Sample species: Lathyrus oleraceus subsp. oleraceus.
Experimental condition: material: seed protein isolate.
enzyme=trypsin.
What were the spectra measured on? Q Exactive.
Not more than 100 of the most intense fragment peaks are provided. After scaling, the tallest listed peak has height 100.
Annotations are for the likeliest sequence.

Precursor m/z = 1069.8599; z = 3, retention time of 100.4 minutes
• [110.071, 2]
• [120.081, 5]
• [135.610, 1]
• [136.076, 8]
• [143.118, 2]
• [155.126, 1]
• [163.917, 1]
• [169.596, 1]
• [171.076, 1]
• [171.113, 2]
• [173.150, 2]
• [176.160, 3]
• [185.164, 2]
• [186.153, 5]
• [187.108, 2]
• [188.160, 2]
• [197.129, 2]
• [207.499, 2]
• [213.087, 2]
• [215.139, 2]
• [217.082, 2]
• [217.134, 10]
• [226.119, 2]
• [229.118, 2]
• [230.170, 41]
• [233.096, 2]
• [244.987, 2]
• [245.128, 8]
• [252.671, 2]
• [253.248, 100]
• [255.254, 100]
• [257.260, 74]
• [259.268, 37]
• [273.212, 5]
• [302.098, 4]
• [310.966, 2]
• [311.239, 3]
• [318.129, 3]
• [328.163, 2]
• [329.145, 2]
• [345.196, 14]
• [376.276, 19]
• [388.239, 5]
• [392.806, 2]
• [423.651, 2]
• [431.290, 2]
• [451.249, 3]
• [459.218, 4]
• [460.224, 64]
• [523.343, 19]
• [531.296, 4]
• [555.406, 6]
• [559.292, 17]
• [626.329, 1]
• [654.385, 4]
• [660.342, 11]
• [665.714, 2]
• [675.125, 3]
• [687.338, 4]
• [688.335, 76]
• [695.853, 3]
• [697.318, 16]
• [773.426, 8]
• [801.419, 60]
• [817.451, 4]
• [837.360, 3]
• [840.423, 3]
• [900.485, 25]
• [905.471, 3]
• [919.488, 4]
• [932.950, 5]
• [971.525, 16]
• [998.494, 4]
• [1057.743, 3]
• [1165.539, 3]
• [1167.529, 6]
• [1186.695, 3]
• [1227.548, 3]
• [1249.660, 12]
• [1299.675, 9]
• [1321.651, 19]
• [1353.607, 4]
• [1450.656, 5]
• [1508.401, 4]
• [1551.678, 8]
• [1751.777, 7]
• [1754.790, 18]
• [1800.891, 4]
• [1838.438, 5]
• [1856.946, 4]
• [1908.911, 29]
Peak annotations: 120.081 = immonium F, 136.076 = immonium Y, 230.170 = cleaved tag, 329.145 = int VND, 345.196 = b1, 376.276 = y1, 460.224 = b2, 523.343 = y2, 531.296 = a3, 559.292 = b3, 654.385 = y3, 660.342 = a4, 688.335 = b4, 697.318 = int PFITTD[Cation:Na], 773.426 = a5, 801.419 = b5, 817.451 = y4, 900.485 = b6, 971.525 = b7, 1450.656 = y9, 1908.911 = y13
Ranked matches:
1. [TMT6plex]-DDVELVAVNDPFITTDYMTYMFK[TMT6plex], carrying a sodium ion in place of a proton (+21.982 Da) at an undetermined site	90%
Neutral mass: 3206.558 Da